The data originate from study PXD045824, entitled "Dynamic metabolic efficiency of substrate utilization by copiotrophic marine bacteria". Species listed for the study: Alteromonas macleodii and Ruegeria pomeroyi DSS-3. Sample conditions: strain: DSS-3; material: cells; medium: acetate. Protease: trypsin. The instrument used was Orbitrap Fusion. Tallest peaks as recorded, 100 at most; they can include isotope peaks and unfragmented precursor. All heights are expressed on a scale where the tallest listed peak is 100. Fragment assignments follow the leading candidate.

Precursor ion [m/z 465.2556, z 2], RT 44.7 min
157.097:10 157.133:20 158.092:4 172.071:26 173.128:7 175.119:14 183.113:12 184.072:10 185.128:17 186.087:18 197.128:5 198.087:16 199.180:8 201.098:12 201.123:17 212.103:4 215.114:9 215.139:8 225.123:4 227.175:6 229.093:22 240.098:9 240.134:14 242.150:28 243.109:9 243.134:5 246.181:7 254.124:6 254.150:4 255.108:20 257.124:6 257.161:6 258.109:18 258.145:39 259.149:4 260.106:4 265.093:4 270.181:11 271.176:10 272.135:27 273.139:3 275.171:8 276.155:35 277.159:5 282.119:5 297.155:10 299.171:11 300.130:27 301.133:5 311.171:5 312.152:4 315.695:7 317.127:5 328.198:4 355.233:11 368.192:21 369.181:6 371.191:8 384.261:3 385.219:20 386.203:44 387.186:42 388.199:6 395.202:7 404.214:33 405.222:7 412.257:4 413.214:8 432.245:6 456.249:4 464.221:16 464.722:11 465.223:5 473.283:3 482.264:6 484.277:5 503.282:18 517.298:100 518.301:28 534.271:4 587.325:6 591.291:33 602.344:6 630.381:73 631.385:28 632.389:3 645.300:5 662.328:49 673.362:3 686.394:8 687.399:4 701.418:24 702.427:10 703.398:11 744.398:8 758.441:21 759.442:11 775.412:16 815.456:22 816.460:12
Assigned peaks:
- 157.133: internal AL-CO
- 172.071: b3
- 185.128: internal AL
- 186.087: internal GGA
- 199.180: internal LL-CO
- 201.098: a4
- 227.175: internal LL
- 229.093: b4
- 240.098: internal QE-H2O
- 242.150: internal LQ
- 243.109: internal GGGA
- 258.109: internal QE
- 258.145: y2-H2O
- 259.149: y2-H2O M+1
- 272.135: a5
- 273.139: a5 M+1
- 276.155: y2
- 277.159: y2 M+1
- 282.119: b5-H2O
- 299.171: internal GGAL
- 300.130: b5
- 301.133: b5 M+1
- 315.695: y5^2
- 355.233: internal LLQ
- 371.191: internal LQE
- 385.219: a6
- 386.203: y3-H2O
- 387.186: y3-NH3
- 395.202: b6-H2O
- 404.214: y3
- 413.214: b6
- 456.249: parent-H2O^2
- 484.277: internal LLQE
- 517.298: y4
- 518.301: y4 M+1
- 630.381: y5
- 631.385: y5 M+1
- 632.389: y5 M+2
- 701.418: y6
- 702.427: y6 M+1
- 758.441: y7
- 759.442: y7 M+1
- 815.456: y8
- 816.460: y8 M+1
Putative peptide: GGGGALLQEK - 99%
Modifications: none; Calculated monoisotopic mass: 928.4978 Da; Share of listed intensity explained: 63%; Cleavages seen: 7 of 9; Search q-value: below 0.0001; Source protein: Ribose-5-phosphate isomerase A (rpiA, Q5LTT5); Precursor neutral mass: 928.497 Da; Residues the ladder does not order: E9-K10